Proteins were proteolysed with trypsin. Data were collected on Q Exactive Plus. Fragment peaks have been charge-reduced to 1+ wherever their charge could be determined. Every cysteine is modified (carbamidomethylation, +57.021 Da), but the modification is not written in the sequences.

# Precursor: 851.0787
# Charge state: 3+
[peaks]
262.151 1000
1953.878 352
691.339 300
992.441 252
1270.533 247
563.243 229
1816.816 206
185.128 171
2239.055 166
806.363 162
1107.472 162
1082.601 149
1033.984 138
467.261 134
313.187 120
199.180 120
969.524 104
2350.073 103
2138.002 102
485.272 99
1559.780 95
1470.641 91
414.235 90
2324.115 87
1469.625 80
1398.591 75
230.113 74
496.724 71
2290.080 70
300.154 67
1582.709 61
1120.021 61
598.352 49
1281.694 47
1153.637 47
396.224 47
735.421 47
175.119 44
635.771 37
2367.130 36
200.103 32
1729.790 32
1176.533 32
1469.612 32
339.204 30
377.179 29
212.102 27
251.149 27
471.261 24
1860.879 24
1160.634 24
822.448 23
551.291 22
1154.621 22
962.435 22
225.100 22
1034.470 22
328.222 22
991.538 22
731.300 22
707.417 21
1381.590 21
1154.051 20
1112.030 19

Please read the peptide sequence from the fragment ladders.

The precursor at m/z 851.0787 with charge 3+ has a neutral mass of 2550.214 Da.

y series read C-terminus first; origin at water plus a proton (19.018):
y1 175.119: +156.101 = R
y2 262.151: +87.032 = S
y3 377.179: +115.028 = D
y(n) 563.243: +186.064 = a gap that fits W, or A + D, or E + G (order open)
y(n) 691.339: +128.096 = K
y(n) 806.363: +115.024 = D
y(n) 992.441: +186.078 = W
y(n) 1107.472: +115.031 = D
y(n) 1270.533: +163.061 = Y
y(n) 1398.591: +128.058 = Q
y(n) 1469.625: +71.034 = A
y(n) 1582.709: +113.084 = L/I
y(n) 1729.790: +147.081 = F
y(n) 1816.816: +87.026 = S
y(n) 1953.878: +137.062 = H
y(n) 2138.002: +184.124 = a gap that fits A + L/I (order open)
y(n) 2239.055: +101.053 = T
From the last y ion to the intact peptide (MH+): 312.17 = residues left unassigned

With a proton (1.007) as the starting point, the b ladder from the N-terminus reads:
b2 185.128: +184.121 = a gap that fits A + L/I (order open)
b3 313.187: +128.059 = Q
b4 414.235: +101.048 = T
b5 485.272: +71.037 = A
b6 598.352: +113.080 = L/I
b7 735.421: +137.069 = H
b8 822.448: +87.027 = S
b9 969.524: +147.076 = F
b10 1082.601: +113.077 = L/I
b11 1153.637: +71.036 = A
b12 1281.694: +128.057 = Q
b14 1559.780: +278.086 = a gap that fits D + Y, or M + M(+15.99) (order open)
b16 1860.879: +301.099 = a gap that fits D + W (order open)
b(n) 2290.080: +429.201 = residues left unassigned
Gap from the last b ion to MH+ - H2O: 243.13 = a gap that fits D + K, or R + S (order open)

That gives [184.121]QTALHSFLAQYDWDK[186.064]DSR; these steps do not settle the rest. Read L as L or I.

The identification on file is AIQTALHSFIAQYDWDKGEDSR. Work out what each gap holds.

AI weighs 184.121, for the gap of 184.121.
GE weighs 186.064, for the gap of 186.064.
Total: 2550.214 Da calculated, 2550.214 Da from the precursor.

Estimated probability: 99%
Peak assignments: 262.151 y2 | 1953.878 y16 | 691.339 y6 | 992.441 y8 | 1270.533 y10 | 563.243 y5 | 1816.816 y15 | 185.128 b2 | 2239.055 y19 | 806.363 y7 | 1107.472 y9 | 1082.601 b10 | 1033.984 y17++ | 467.261 b5-H2O | 313.187 b3 | 969.524 b9 | 2350.073 y20-NH3 | 2138.002 y18 | 485.272 b5 | 1559.780 b14 | 1470.641 y12 iso1 | 414.235 b4 | 1469.625 y12 | 1398.591 y11 | 230.113 int(QT) | 496.724 y8++ | 2290.080 b20 | 1582.709 y13 | 1120.021 y19++ | 598.352 b6 | 1281.694 b12 | 1153.637 b11 | 396.224 b4-H2O | 735.421 b7 | 175.119 y1 | 635.771 y10++ | 200.103 int(AQ) | 1729.790 y14 | 377.179 y3 | 212.102 int(QT-H2O) | 251.149 int(LH) | 1860.879 b16 | 822.448 b8 | 225.100 int(HS) | 707.417 a7